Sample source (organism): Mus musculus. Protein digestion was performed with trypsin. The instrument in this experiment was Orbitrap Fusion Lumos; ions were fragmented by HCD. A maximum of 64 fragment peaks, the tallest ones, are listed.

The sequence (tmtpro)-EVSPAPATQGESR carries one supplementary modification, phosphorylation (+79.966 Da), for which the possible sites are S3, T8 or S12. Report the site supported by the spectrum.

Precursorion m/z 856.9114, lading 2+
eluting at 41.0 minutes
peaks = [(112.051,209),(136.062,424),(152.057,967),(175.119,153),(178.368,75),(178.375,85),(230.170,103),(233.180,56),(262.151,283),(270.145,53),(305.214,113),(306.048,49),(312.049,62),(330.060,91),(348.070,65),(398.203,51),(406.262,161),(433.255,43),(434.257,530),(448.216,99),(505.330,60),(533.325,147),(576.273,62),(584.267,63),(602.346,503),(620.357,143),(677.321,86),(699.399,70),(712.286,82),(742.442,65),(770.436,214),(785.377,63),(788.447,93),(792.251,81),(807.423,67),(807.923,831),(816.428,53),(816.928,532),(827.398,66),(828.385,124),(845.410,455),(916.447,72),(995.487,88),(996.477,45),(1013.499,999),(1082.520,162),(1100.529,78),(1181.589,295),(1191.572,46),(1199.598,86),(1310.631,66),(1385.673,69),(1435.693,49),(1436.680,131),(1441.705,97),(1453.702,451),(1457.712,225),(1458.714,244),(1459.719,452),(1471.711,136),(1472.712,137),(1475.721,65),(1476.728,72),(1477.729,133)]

Localized to S3: (tmtpro)-EVS(ph)PAPATQGESR. Judged by y6 at 677.321, y8 at 845.410 and y10 at 1013.499, the fit is to S3 and not to T8. S3, not S12, is consistent with y2 at 262.151, y8 at 845.410 and y10 at 1013.499.

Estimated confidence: 0.99
Identified fragments: y1 (175.119), y2 (262.151), int PAT (270.145), whole tag (305.214), int PATQ (398.203), a1 (406.262), b1 (434.257), y4 (448.216), a2 (505.330), b2 (533.325), y5 (576.273), int PATQGE (584.267), b3-H3PO4 (602.346), y6 (677.321), b4-H3PO4 (699.399), b5-H3PO4 (770.436), p-H3PO4²⁺ (807.923), y8-H2O (827.398), y8-NH3 (828.385), y8 (845.410), y9 (916.447), y10-H2O (995.487), y10-NH3 (996.477), y10 (1013.499), y11-H3PO4 (1082.520), y12-H3PO4 (1181.589)